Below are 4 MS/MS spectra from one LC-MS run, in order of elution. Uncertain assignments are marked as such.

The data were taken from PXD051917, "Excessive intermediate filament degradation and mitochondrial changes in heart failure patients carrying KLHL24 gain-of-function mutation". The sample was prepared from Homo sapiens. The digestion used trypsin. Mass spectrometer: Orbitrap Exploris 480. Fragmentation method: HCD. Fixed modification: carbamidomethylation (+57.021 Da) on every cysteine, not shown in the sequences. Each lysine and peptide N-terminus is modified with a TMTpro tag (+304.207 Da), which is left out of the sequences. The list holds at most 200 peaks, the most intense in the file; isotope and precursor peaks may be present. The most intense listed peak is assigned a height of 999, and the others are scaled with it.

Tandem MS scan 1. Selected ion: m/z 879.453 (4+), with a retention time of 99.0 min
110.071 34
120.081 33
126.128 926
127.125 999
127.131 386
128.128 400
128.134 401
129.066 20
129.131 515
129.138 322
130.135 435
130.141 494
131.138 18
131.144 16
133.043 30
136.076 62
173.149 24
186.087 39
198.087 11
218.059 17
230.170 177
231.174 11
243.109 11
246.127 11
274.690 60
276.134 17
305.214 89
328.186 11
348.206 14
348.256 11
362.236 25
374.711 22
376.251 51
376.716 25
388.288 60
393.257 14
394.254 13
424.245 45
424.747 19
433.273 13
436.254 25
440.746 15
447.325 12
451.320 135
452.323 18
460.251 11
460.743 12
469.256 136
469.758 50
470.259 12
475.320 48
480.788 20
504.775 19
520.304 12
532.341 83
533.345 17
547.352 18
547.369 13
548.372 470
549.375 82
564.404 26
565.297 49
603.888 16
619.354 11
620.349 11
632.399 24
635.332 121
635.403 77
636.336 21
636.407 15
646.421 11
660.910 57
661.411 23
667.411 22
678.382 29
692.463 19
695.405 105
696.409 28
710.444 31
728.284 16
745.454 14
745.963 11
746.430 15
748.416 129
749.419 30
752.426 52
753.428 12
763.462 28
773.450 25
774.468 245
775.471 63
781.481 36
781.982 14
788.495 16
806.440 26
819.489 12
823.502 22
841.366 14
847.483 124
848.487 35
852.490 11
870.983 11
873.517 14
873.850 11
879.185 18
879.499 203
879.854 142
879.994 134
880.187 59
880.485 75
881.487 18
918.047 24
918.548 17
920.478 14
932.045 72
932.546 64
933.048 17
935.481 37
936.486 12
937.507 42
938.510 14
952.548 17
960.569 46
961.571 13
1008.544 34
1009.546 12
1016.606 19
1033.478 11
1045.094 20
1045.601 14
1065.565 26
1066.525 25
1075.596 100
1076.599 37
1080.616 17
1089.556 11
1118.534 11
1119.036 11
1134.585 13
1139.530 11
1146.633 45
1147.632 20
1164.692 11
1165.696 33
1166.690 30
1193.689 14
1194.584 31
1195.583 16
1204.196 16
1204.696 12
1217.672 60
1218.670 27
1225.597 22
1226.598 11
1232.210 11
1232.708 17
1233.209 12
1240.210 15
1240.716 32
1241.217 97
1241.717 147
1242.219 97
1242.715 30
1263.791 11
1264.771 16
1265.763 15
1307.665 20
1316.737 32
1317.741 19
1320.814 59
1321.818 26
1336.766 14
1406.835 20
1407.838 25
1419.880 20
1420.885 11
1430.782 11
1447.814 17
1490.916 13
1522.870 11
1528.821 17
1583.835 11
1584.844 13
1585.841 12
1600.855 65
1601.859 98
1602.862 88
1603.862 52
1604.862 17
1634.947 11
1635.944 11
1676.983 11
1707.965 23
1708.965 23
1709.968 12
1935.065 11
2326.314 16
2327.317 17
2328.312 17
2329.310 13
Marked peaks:
* 451.320 = y1
* 548.372 = y2
* 274.690 = y2²⁺
* 635.403 = y3
* 763.462 = y4
* 1336.766 = y9
* 362.236 = b1
* 475.320 = b2
* 532.341 = b3
* 695.405 = b4
* 752.426 = b5
* 937.507 = b7
* 1008.544 = b8
* 1065.565 = b9
* 1225.597 = b10
* 1033.478 = b18²⁺
* 1118.534 = b20²⁺
* 745.454 = y4-H2O
* 746.430 = y4-NH3
* 873.517 = y5-H2O
* 920.478 = b7-NH3
* 447.325 = a2
* 667.411 = a4
* 186.087 = GAG internal
* 243.109 = GQG internal
* 110.071 = imm. H
* 120.081 = imm. F
* 133.043 = imm. C(cam)
* 136.076 = imm. Y
* 305.214 = cleaved tag
* 126.128 = tag reporter
* 127.125 = tag reporter
* 127.131 = tag reporter
* 128.128 = tag reporter
* 128.134 = tag reporter
* 129.131 = tag reporter
* 129.138 = tag reporter
* 130.135 = tag reporter
* 130.141 = tag reporter
* 131.138 = tag reporter
* 131.144 = tag reporter
* 452.323 = y1+i
* 533.345 = b3+i
* 549.375 = y2+i
* 636.407 = y3+i
* 696.409 = b4+i
* 753.428 = b5+i
* 938.510 = b7+i
* 1009.546 = b8+i
* 1119.036 = b20²⁺+i
* 1226.598 = b10+i
Match: GIGYGQGAGCLSTDTGEHLGLQFQQSPK
Est. probability: 99%
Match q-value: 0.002 | Neutral mass: 3513.783 Da | Residues the ladder does not order: Q6-G7, L11-H18, L21-Q24

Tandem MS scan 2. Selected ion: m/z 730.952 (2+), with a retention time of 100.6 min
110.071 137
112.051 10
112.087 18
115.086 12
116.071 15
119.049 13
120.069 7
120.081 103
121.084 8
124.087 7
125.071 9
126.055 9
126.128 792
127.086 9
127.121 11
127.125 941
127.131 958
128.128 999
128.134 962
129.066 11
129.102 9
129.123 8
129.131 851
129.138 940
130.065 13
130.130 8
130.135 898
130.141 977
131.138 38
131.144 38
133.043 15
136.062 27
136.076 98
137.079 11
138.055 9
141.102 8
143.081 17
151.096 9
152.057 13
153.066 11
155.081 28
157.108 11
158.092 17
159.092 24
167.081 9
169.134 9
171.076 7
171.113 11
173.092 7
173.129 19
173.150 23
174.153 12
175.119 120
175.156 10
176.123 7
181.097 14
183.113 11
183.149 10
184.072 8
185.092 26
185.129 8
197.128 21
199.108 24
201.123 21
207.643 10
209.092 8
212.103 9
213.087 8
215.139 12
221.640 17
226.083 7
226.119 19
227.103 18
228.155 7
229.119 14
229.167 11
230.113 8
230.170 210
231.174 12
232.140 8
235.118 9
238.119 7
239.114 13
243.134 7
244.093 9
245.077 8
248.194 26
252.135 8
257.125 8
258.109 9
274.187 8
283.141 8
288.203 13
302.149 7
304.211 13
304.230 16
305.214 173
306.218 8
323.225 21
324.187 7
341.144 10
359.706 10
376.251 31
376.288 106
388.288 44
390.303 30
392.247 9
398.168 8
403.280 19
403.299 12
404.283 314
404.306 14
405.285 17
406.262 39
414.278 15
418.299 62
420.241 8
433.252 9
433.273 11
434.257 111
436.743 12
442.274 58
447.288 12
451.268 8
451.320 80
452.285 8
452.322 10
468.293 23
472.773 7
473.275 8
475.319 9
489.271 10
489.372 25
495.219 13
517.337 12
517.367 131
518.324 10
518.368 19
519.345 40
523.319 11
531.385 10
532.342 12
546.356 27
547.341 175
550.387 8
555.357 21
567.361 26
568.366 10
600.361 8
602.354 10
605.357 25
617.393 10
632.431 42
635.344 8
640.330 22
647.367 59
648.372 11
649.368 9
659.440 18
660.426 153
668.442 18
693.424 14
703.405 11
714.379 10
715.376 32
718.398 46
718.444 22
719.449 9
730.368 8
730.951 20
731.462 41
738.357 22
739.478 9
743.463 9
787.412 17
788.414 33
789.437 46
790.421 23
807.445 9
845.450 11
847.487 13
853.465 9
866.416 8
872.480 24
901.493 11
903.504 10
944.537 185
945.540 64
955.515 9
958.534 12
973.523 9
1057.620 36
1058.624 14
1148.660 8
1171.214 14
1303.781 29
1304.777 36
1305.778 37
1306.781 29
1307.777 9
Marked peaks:
* 451.320 = y1
* 605.357 = y3
* 718.444 = y4
* 847.487 = y5
* 944.537 = y6
* 472.773 = y6²⁺
* 1057.620 = y7
* 404.283 = b1
* 517.367 = b2
* 743.463 = b4
* 376.288 = a1
* 489.372 = a2
* 730.951 = prec²⁺
* 305.214 = cleaved tag
* 126.128 = tag reporter
* 127.121 = tag reporter
* 127.125 = tag reporter
* 127.131 = tag reporter
* 128.128 = tag reporter
* 128.134 = tag reporter
* 129.131 = tag reporter
* 129.138 = tag reporter
* 130.130 = tag reporter
* 130.135 = tag reporter
* 130.141 = tag reporter
* 131.138 = tag reporter
* 131.144 = tag reporter
* 306.218 = cleaved tag+i
* 405.285 = b1+i
* 452.322 = y1+i
* 473.275 = y6²⁺+i
* 518.368 = b2+i
* 719.449 = y4+i
* 945.540 = y6+i
* 1058.624 = y7+i
Match: VIPELN(-nh3)GK
Est. probability: 70%
Alternative assignments: none of these, 30%
Neutral mass: 1459.889 Da

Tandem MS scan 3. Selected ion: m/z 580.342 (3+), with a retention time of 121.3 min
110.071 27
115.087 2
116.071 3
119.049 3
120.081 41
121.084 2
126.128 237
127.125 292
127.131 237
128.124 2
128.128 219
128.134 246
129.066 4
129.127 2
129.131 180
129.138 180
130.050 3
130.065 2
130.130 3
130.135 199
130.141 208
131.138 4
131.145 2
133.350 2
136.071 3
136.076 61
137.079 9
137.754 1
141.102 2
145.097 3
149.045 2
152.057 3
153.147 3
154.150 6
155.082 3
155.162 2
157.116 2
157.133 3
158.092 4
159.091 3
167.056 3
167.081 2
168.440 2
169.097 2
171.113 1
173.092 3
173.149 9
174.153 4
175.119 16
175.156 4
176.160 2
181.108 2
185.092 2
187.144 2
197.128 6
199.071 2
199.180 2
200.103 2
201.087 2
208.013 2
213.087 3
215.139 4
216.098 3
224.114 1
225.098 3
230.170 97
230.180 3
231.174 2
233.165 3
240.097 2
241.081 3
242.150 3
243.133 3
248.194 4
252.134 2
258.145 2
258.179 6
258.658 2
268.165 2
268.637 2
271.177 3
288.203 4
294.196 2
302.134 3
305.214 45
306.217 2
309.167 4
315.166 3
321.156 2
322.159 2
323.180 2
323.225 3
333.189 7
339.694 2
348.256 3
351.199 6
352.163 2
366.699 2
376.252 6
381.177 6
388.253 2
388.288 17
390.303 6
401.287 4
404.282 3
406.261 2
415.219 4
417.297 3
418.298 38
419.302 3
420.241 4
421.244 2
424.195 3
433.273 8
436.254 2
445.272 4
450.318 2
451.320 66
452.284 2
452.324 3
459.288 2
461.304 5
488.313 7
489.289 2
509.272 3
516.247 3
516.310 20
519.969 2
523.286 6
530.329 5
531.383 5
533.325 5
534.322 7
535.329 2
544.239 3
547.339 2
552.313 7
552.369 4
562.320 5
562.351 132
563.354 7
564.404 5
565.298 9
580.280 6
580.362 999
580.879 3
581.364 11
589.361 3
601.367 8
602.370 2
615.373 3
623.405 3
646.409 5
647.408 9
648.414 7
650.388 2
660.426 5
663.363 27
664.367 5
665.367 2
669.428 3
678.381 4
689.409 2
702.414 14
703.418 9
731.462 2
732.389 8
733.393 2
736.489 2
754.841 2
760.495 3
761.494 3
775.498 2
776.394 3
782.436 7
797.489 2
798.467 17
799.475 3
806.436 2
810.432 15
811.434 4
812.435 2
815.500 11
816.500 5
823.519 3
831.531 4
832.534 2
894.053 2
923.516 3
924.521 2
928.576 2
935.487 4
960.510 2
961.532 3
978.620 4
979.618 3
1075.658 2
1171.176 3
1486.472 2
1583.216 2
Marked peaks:
* 175.119 = y1
* 288.203 = y2
* 401.287 = y3
* 530.329 = y4
* 601.367 = y5
* 702.414 = y6
* 815.500 = y7
* 928.576 = y8
* 1075.658 = y9
* 433.273 = b1
* 534.322 = b2
* 663.363 = b3
* 810.432 = b4
* 923.516 = b5
* 158.092 = y1-NH3
* 271.177 = y2-NH3
* 797.489 = y7-H2O
* 798.467 = y7-NH3
* 516.310 = b2-H2O
* 782.436 = a4
* 302.134 = TAE internal
* 415.219 = ITAE internal
* 120.081 = imm. F
* 305.214 = cleaved tag
* 126.128 = tag reporter
* 127.125 = tag reporter
* 127.131 = tag reporter
* 128.124 = tag reporter
* 128.128 = tag reporter
* 128.134 = tag reporter
* 129.127 = tag reporter
* 129.131 = tag reporter
* 129.138 = tag reporter
* 130.130 = tag reporter
* 130.135 = tag reporter
* 130.141 = tag reporter
* 131.138 = tag reporter
* 131.145 = tag reporter
* 121.084 = imm. F+i
* 306.217 = cleaved tag+i
* 535.329 = b2+i
* 602.370 = y5+i
* 664.367 = b3+i
* 665.367 = b3+2i
* 703.418 = y6+i
* 799.475 = y7-NH3+i
* 811.434 = b4+i
* 812.435 = b4+2i
* 816.500 = y7+i
* 924.521 = b5+i
Match: QTEFIITAEILR isolated at M+1
Est. probability: 99%
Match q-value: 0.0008 | Neutral mass: 1738.004 Da (M+1 peak) | Residues the ladder does not order: none

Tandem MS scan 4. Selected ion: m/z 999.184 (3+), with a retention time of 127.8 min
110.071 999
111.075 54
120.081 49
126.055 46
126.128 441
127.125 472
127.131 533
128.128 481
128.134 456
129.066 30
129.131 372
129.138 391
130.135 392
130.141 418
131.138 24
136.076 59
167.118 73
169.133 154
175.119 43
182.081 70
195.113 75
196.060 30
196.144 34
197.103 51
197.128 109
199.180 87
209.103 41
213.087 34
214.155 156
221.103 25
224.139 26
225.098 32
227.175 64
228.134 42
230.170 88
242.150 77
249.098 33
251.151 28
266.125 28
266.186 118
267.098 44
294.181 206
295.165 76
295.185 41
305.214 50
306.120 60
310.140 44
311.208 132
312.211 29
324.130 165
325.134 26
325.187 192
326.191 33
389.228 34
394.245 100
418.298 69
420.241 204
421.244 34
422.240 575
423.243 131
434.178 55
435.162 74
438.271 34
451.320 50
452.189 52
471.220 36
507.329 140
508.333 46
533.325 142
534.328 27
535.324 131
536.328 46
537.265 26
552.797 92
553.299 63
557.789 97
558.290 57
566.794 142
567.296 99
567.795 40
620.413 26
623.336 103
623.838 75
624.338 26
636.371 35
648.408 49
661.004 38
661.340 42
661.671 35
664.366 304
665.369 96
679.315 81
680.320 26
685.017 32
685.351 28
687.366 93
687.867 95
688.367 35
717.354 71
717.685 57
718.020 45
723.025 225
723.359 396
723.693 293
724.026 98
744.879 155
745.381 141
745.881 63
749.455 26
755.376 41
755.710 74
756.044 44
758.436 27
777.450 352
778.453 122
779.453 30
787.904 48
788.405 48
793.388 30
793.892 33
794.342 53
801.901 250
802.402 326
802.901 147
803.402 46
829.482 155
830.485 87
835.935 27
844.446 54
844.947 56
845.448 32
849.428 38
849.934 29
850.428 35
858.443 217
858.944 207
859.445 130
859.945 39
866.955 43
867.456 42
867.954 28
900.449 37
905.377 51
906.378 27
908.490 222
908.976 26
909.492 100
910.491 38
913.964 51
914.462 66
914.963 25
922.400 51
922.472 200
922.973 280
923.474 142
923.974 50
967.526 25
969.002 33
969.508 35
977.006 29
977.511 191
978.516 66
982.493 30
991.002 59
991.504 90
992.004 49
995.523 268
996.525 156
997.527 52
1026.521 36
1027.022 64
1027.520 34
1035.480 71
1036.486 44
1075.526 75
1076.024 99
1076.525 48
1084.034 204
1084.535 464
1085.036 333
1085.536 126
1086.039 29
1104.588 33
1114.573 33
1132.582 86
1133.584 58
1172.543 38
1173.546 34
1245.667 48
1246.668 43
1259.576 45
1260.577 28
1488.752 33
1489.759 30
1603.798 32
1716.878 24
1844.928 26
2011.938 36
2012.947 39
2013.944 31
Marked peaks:
* 182.081 = y1
* 295.165 = y2
* 829.482 = y7
* 420.241 = b1
* 533.325 = b2
* 664.366 = b3
* 777.450 = b4
* 908.490 = b5
* 995.523 = b6
* 1132.582 = b7
* 566.794 = b7²⁺
* 1245.667 = b8
* 623.336 = b8²⁺
* 687.366 = b9²⁺
* 1488.752 = b10
* 744.879 = b10²⁺
* 801.901 = b11²⁺
* 858.443 = b12²⁺
* 922.472 = b13²⁺
* 991.002 = b14²⁺
* 1026.521 = b15²⁺
* 1084.034 = b16²⁺
* 977.511 = b6-H2O
* 1114.573 = b7-H2O
* 557.789 = b7-H2O²⁺
* 793.388 = b11-NH3²⁺
* 913.964 = b13-NH3²⁺
* 982.493 = b14-NH3²⁺
* 1075.526 = b16-NH3²⁺
* 636.371 = a3
* 749.455 = a4
* 967.526 = a6
* 1104.588 = a7
* 167.118 = PP-CO internal
* 169.133 = PV-CO internal
* 195.113 = PP internal
* 197.103 = SH-CO internal
* 197.128 = PV internal
* 199.180 = IL-CO internal
* 209.103 = HA internal
* 213.087 = DP internal
* 214.155 = LQ-CO internal
* 225.098 = SH internal
* 227.175 = IL internal
* 228.134 = NI internal
* 242.150 = LQ internal
* 251.151 = HL internal
* 266.125 = QH internal
* 294.181 = PPV internal
* 310.140 = DPP internal
* 324.130 = HAD internal
* 325.187 = PVQ internal
* 422.240 = PPVQ internal
* 438.271 = PVQI internal
* 452.189 = QHAD internal
* 471.220 = LQDN internal
* 535.324 = PPVQI internal
* 648.408 = PPVQIL internal
* 110.071 = imm. H
* 136.076 = imm. Y
* 305.214 = cleaved tag
* 126.128 = tag reporter
* 127.125 = tag reporter
* 127.131 = tag reporter
* 128.128 = tag reporter
* 128.134 = tag reporter
* 129.131 = tag reporter
* 129.138 = tag reporter
* 130.135 = tag reporter
* 130.141 = tag reporter
* 131.138 = tag reporter
* 111.075 = imm. H+i
* 295.185 = PPV internal+i
* 325.134 = HAD internal+i
* 326.191 = PVQ internal+i
* 421.244 = b1+i
* 423.243 = PPVQ internal+i
* 534.328 = b2+i
* 536.328 = PPVQI internal+i
* 558.290 = b7-H2O²⁺+i
* 567.296 = b7²⁺+i
* 567.795 = b7²⁺+2i
* 623.838 = b8²⁺+i
* 624.338 = b8²⁺+2i
* 665.369 = b3+i
* 687.867 = b9²⁺+i
* 688.367 = b9²⁺+2i
* 745.381 = b10²⁺+i
* 745.881 = b10²⁺+2i
* 778.453 = b4+i
* 779.453 = b4+2i
* 793.892 = b11-NH3²⁺+i
* 802.402 = b11²⁺+i
* 802.901 = b11²⁺+2i
* 803.402 = b11²⁺+3i
* 830.485 = y7+i
* 858.944 = b12²⁺+i
* 859.445 = b12²⁺+2i
* 859.945 = b12²⁺+3i
* 909.492 = b5+i
* 910.491 = b5+2i
* 914.462 = b13-NH3²⁺+i
* 914.963 = b13-NH3²⁺+2i
* 922.973 = b13²⁺+i
* 923.474 = b13²⁺+2i
* 923.974 = b13²⁺+3i
* 978.516 = b6-H2O+i
* 991.504 = b14²⁺+i
* 992.004 = b14²⁺+2i
* 996.525 = b6+i
* 997.527 = b6+2i
* 1027.022 = b15²⁺+i
* 1027.520 = b15²⁺+2i
* 1076.024 = b16-NH3²⁺+i
* 1076.525 = b16-NH3²⁺+2i
* 1084.535 = b16²⁺+i
* 1085.036 = b16²⁺+2i
* 1085.536 = b16²⁺+3i
* 1133.584 = b7+i
* 1246.668 = b8+i
* 1489.759 = b10+i
Match: DLMLMSHLQDNIQHADPPVQILY
Est. probability: 99%
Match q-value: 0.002 | Neutral mass: 2994.530 Da | Residues the ladder does not order: P17-I21